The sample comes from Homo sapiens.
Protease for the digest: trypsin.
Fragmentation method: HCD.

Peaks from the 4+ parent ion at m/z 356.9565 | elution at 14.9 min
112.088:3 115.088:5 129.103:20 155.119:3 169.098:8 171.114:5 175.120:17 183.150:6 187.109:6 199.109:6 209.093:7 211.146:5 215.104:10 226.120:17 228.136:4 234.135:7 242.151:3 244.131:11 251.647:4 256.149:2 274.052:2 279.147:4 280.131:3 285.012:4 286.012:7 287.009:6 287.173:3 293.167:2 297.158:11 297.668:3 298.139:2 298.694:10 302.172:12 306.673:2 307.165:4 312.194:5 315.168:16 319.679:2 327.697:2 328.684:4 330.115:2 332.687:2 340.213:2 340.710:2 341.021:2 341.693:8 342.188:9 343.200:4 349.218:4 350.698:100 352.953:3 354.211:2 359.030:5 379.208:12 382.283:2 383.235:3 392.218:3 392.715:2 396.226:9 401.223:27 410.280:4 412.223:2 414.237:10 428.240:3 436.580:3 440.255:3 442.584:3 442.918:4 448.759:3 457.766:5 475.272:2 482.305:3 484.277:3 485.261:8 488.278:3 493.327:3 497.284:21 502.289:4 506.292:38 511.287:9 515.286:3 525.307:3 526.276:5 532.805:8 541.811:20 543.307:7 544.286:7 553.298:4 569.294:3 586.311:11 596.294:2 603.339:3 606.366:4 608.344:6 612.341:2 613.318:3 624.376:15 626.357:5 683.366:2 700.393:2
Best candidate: VDKAPLTPTGNRR (confidence 0.99)
Elemental formula: C60H105N21O19 | Matched intensity: 67% | Cleavages seen: 10 of 12 | Taxon: Homo sapiens | Precursor neutral mass: 1423.797 Da | Residues the ladder does not order: G10-R12
Assigned peaks:
* 112.088 = immonium R-NH3
* 169.098 = AP internal
* 175.120 = y1
* 183.150 = PL-CO internal
* 187.109 = a2
* 199.109 = b4-NH3++
* 211.146 = PL internal
* 215.104 = b2
* 234.135 = y6+++
* 244.131 = DK internal
* 251.647 = y4++
* 256.149 = b5++
* 293.167 = y5-H2O++
* 302.172 = y5++
* 312.194 = PLT internal
* 315.168 = DKA internal
* 341.693 = y6-H2O++
* 342.188 = y6-NH3++
* 343.200 = b3
* 350.698 = y6++
* 354.211 = b7-H2O++
* 383.235 = APLT internal
* 392.218 = y7-H2O++
* 396.226 = b4-H2O
* 401.223 = y7++
* 410.280 = KAPL internal
* 412.223 = DKAP internal
* 414.237 = b4
* 428.240 = y3-NH3
* 442.584 = y12+++
* 442.918 = y12+++ M+1
* 448.759 = y8-H2O++
* 457.766 = y8++
* 484.277 = y4-H2O
* 485.261 = y4-NH3
* 497.284 = y9-H2O++
* 502.289 = y4
* 506.292 = y9++
* 511.287 = b5
* 526.276 = PTGNR internal
* 532.805 = y10-H2O++
* 541.811 = y10++
* 586.311 = y5-NH3
* 603.339 = y5
* 606.366 = b6-H2O
* 624.376 = b6
* 683.366 = y6-NH3
* 700.393 = y6